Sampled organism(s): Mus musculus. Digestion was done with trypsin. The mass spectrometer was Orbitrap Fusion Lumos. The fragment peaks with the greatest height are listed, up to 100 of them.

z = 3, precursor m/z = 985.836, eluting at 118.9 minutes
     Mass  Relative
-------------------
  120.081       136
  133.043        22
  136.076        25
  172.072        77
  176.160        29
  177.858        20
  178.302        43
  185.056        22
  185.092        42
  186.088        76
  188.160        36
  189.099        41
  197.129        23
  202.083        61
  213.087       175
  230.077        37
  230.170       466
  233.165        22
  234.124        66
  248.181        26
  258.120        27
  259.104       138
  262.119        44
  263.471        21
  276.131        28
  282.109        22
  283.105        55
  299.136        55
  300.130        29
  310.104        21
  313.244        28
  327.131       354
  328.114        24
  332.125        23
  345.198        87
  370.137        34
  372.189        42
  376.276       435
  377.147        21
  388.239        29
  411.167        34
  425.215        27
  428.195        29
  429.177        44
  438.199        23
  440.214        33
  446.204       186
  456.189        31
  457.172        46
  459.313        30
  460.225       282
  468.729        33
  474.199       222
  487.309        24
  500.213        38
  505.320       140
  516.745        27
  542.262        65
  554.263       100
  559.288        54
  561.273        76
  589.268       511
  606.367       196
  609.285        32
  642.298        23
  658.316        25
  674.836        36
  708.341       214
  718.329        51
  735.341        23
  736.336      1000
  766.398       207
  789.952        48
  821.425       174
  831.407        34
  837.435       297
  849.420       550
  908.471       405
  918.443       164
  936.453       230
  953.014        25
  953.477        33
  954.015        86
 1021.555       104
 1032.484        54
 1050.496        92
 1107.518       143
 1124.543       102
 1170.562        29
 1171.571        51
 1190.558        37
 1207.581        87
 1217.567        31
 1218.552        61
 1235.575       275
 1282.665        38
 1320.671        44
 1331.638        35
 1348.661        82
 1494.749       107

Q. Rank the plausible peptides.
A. {"[TMT6plex]-DDEFLSNGQLLPDNFIAAC[Carbamidomethyl]TEK[TMT6plex]": "firm"}

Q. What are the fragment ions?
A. 120.081 -> imm F; 133.043 -> imm C(cam); 172.072 -> int. NG; 185.092 -> int. PD-CO; 186.088 -> int. GQ; 202.083 -> int. SN; 213.087 -> int. PD; 230.077 -> int. DN; 230.170 -> tag ion; 234.124 -> int. NF-CO; 259.104 -> int. SNG; 262.119 -> int. NF; 300.130 -> int. NGQ; 327.131 -> int. PDN; 345.198 -> b1+; 372.189 -> int. LSNG; 376.276 -> y1+; 377.147 -> int. DNF; 440.214 -> int. LPDN; 460.225 -> b2+; 474.199 -> int. PDNF; 487.309 -> y2-H2O+; 505.320 -> y2+; 561.273 -> a3+; 589.268 -> b3+; 606.367 -> y3+; 658.316 -> int. PDNFIA; 708.341 -> a4+; 718.329 -> b4-H2O+; 736.336 -> b4+; 766.398 -> y4+; 821.425 -> a5+; 831.407 -> b5-H2O+; 837.435 -> y5+; 849.420 -> b5+; 908.471 -> y6+; 918.443 -> b6-H2O+; 936.453 -> b6+; 1021.555 -> y7+; 1032.484 -> b7-H2O+; 1050.496 -> b7+; 1107.518 -> b8+; 1207.581 -> a9+; 1217.567 -> b9-H2O+; 1218.552 -> b9-NH3+; 1235.575 -> b9+; 1282.665 -> y9+; 1320.671 -> a10+; 1331.638 -> b10-NH3+; 1348.661 -> b10+; 1494.749 -> y11+